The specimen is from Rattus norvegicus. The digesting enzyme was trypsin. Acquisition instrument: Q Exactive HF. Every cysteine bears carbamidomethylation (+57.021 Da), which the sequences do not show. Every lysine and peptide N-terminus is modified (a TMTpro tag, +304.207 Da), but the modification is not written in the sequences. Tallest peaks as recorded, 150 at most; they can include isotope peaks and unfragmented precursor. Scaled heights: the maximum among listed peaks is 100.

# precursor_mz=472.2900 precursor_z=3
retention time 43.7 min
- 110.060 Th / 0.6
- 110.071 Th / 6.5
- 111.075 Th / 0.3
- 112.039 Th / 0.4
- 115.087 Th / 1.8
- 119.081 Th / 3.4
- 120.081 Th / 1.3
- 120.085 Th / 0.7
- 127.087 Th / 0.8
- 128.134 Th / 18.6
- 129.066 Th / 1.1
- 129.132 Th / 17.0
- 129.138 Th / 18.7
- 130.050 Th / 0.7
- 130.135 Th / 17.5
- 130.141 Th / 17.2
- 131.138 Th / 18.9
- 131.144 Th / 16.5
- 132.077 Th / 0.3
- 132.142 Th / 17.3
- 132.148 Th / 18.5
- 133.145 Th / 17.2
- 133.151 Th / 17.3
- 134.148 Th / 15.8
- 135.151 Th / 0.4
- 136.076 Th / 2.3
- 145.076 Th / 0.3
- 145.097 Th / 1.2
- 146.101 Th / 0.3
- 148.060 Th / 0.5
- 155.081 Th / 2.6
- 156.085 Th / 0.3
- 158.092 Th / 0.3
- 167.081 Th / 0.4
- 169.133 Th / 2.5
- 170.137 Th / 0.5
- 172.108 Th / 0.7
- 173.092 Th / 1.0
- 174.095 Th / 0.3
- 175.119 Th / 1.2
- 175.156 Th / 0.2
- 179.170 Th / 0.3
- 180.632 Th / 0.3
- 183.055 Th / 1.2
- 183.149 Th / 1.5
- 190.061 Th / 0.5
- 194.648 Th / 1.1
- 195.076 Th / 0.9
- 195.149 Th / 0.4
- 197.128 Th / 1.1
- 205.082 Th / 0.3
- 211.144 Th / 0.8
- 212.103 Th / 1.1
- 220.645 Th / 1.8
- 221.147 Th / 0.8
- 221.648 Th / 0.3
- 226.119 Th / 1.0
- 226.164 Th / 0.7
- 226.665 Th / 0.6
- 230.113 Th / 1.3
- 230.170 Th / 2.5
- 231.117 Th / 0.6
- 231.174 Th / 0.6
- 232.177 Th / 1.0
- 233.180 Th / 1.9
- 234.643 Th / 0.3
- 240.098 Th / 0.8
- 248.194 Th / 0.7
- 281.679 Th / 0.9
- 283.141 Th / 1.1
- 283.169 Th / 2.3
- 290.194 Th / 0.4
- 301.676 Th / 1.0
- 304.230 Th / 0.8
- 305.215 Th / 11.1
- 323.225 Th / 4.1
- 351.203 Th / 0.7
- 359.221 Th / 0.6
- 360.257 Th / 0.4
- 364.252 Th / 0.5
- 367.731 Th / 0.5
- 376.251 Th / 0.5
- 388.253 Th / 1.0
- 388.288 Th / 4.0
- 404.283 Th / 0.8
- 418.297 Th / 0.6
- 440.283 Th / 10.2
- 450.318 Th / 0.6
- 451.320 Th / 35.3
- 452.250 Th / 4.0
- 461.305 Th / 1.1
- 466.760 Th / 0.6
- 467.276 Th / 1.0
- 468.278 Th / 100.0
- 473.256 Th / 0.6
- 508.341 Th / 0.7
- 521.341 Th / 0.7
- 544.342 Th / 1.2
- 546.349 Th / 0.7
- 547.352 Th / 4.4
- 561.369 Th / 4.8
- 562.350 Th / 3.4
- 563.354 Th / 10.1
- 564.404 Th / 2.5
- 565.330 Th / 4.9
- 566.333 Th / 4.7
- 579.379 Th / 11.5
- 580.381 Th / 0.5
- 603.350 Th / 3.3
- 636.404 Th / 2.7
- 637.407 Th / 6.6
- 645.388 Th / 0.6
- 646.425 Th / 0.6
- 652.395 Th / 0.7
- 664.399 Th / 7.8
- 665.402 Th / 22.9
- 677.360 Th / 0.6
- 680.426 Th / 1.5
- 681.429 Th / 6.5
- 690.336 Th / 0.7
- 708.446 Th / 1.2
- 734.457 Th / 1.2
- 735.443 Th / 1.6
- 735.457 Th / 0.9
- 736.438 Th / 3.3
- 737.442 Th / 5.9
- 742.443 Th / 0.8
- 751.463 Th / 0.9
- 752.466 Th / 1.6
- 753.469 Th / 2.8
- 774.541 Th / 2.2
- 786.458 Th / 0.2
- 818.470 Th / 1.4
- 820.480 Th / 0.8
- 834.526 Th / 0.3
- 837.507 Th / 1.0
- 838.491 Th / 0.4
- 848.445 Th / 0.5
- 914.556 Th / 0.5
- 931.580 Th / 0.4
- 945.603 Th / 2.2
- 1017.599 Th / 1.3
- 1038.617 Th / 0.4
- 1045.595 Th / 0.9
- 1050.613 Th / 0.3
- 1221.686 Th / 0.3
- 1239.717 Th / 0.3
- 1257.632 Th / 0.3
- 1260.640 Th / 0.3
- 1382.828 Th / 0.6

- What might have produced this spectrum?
  YPVATQK 99%

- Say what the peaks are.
  128.134,reporter ion
129.132,reporter ion
129.138,reporter ion
130.135,reporter ion
130.141,reporter ion
131.138,reporter ion
131.144,reporter ion
132.142,reporter ion
132.148,reporter ion
133.145,reporter ion
133.151,reporter ion
134.148,reporter ion
135.151,reporter ion
136.076,imm. Y
145.097,internal AT-CO
146.101,internal AT-CO isotope
155.081,internal AT-H2O
156.085,internal AT-H2O isotope
169.133,internal PV-CO
170.137,internal PV-CO isotope
173.092,internal AT
174.095,internal AT isotope
197.128,internal PV
212.103,internal TQ-H2O
226.164,y1++
230.113,internal TQ
281.679,y2-NH3++
290.194,y2++
305.215,intact tag
440.283,a1
451.320,y1
468.278,b1
561.369,y2-H2O
562.350,y2-NH3
565.330,b2
579.379,y2
580.381,y2 isotope
636.404,a3
664.399,b3
680.426,y3
735.443,b4
751.463,y4
818.470,b5-H2O

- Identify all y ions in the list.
  y1, y2, y3 and y4.

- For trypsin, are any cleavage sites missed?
  It has none.